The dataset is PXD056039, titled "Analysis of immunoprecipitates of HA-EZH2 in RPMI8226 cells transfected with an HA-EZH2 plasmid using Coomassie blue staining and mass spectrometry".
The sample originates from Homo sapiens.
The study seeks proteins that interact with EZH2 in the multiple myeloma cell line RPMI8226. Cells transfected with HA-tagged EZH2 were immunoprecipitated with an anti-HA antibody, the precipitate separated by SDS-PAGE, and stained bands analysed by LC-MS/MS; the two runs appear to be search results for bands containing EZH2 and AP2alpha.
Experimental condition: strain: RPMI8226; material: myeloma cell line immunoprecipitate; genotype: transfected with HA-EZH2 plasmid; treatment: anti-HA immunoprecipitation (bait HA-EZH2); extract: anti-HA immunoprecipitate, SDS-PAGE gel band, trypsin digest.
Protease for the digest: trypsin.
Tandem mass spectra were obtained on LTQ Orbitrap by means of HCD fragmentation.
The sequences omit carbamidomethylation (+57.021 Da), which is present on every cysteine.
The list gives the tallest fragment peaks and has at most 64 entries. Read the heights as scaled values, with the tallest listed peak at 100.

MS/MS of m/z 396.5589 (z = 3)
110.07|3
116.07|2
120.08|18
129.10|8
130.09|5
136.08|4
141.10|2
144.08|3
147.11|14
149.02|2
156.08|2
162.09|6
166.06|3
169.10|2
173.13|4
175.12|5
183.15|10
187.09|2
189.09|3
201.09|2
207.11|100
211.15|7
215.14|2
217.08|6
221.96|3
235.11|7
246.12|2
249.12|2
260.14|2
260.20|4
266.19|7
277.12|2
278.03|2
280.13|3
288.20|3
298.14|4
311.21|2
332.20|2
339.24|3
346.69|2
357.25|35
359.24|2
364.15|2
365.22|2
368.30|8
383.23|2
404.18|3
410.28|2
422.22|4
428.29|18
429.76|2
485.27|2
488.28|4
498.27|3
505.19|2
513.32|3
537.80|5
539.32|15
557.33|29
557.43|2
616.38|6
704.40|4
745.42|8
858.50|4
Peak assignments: {"a2": 173.13, "y1": 175.12, "y3": 359.24, "y7(2+)": 429.76, "y8-18(2+)": 485.27, "y4": 488.28, "y9(2+)": 537.80, "y5": 616.38, "y6": 745.42, "y7": 858.50}
Candidate sequences:
#1 ISEIEKEIAR, fairly high, 90%
Mods: none; Calculated monoisotopic mass: 1186.6558 Da; Precursor error: -0.7 ppm; Intensity explained: 10%; Bond coverage: 7 of 9; Observed mass: 1186.655 Da; Residues the ladder does not order: S2-E3, I8-A9